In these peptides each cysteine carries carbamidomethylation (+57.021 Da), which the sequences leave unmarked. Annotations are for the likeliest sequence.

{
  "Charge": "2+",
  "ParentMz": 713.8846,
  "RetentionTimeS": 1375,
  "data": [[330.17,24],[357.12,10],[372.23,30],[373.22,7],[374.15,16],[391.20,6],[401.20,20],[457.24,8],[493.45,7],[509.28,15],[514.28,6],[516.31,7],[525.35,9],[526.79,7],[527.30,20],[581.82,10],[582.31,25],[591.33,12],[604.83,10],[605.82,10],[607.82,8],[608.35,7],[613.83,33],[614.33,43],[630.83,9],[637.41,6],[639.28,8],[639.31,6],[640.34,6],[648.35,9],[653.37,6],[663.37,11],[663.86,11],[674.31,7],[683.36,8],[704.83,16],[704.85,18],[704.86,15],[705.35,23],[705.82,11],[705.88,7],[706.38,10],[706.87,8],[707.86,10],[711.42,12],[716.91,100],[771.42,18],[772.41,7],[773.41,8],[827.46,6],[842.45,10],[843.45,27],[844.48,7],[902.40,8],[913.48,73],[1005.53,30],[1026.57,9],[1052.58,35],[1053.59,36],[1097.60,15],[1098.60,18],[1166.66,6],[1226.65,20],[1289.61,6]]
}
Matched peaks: y(4)+ = 525.35 | y(5)+ +W = 711.42 | y(7)+ +SD = 913.48 | y(7)++ = 457.24 | y(8)+ +I = 1026.57 | y(9)+ +A = 1097.60 | y(10)+ +E = 1226.65 | y(10)++ = 613.83 | y(11)++ +V = 663.37 | b(3)+ +TVE = 330.17 | b(4)+ +A = 401.20 | b(5)+ +I = 514.28 | b(8)+ +SDW = 902.40 | y(10)-H2O++ = 604.83 | y(10)++ 13C = 614.33 | y(11)++ 13C = 663.86 | y(9)+ 13C = 1098.60
Proposed peptides:
1. TVEAISDWHIKK, 99%
PTMs: none
Error: -4.9 ppm
Explained intensity: 33%
Bond coverage: 7 of 11
Neutral mass: 1425.755 Da
Residues whose order the peaks leave open: S6-D7, H9-K12
Probable co-eluting peptide: MNQPLAYVHPGAK, 2+, precursor 713.37. Ions: y(5)+ = 509.28 | y(6)+ = 608.35 | y(8)+ = 842.45 | y(10)+ = 1052.58

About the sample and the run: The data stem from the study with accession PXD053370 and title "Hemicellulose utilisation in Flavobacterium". Organism of origin: Flavobacterium sp. F52. The sample: strain: DSM2064 (UW101); material: whole cells; medium: minimal A medium with xyloglucan. The proteins were cleaved with trypsin. Mass spectrometer used: Orbitrap Fusion.